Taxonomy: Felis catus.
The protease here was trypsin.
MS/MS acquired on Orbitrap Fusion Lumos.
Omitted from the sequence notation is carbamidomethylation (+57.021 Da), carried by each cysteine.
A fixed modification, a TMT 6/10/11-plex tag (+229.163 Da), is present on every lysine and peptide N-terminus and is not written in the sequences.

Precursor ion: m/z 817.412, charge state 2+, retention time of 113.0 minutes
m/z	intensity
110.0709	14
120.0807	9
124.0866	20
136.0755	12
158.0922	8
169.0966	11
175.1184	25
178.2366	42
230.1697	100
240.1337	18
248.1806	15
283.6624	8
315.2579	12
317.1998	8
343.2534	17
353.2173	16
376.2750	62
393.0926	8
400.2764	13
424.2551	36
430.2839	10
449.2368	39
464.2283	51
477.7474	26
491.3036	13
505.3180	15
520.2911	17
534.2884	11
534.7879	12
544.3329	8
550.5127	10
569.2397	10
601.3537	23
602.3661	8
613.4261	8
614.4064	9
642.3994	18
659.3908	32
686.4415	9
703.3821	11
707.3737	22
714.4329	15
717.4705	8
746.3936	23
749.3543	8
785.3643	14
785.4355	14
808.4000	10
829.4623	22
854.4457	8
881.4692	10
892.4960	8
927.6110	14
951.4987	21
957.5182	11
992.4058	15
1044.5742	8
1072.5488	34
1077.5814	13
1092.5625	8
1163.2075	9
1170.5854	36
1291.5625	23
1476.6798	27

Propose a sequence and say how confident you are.
1. LGLEYSYDMASR (strong, 90%)

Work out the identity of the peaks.
imm(Y) = 136.0755 | y(1)-NH3+ = 158.0922 | y(1)+ = 175.1184 | whole tag = 230.1697 | a(1)+ = 315.2579 | b(1)+ = 343.2534 | b(2)+ = 400.2764 | y(4)+ = 464.2283 | a(4)+ = 614.4064 | b(4)+ = 642.3994 | precursor-H2O++ = 808.4000 | b(6)+ = 892.4960 | y(8)+ = 992.4058 | b(8)+ = 1170.5854 | y(11)+ = 1291.5625

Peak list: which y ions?
y1, y4, y8 and y11.

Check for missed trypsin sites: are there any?
No site was missed.